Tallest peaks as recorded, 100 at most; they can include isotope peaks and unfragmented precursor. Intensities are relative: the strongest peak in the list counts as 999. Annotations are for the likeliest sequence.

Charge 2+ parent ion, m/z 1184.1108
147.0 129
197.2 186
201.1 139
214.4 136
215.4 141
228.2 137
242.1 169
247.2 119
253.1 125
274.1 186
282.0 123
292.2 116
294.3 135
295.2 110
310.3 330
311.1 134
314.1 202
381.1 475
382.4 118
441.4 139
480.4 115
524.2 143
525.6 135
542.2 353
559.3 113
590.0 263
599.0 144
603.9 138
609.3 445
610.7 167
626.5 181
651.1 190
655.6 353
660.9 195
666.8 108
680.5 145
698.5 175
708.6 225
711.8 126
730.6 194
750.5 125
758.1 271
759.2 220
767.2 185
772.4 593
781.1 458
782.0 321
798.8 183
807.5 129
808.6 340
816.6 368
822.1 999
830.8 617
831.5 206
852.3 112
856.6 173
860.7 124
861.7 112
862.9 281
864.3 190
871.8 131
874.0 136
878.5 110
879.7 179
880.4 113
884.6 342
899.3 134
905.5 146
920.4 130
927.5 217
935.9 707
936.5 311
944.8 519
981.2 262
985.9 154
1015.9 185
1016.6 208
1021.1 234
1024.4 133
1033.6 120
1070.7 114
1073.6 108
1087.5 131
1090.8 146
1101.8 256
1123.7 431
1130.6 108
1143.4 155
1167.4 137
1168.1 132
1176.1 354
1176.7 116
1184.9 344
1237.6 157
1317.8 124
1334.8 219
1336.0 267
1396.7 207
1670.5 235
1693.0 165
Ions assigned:
m/z 147.0: y1+ +K
m/z 310.3: y2+ +Y
m/z 381.1: y3+ +A
m/z 480.4: y4+ +V
m/z 609.3: y5+ +E
m/z 708.6: y6+ +V
m/z 807.5: y7+ +V
m/z 936.5: y8+ +E
m/z 1237.6: y11+ +TLS
m/z 1334.8: y12+ +P
m/z 242.1: b2+ +QL
m/z 559.3: b5+ +STE
m/z 1033.6: b9+
m/z 1130.6: b10+ +P
m/z 781.1: b14++
m/z 830.8: b15++ +V
m/z 944.8: b17++ +VE
m/z 292.2: y2-H2O+
m/z 542.2: b5-NH3+
m/z 878.5: b8-H2O+
m/z 1016.6: b9-NH3+
m/z 1176.1: parent-NH3++
First choice: QLSTEVHTHPTLSEVVEVAYK
Chance of being right: 0.99
Molecular formula: C105H167N27O35; Calculated mass: 2366.2118 Da; Mass error: -2.0 ppm; Cleavages seen: 12 of 20; Precursor neutral mass: 2366.207 Da

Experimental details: The peptides result from digestion with trypsin. The instrument in this experiment was Orbitrap Fusion; ions were fragmented by HCD. Fragment tolerance: 0.5 m/z.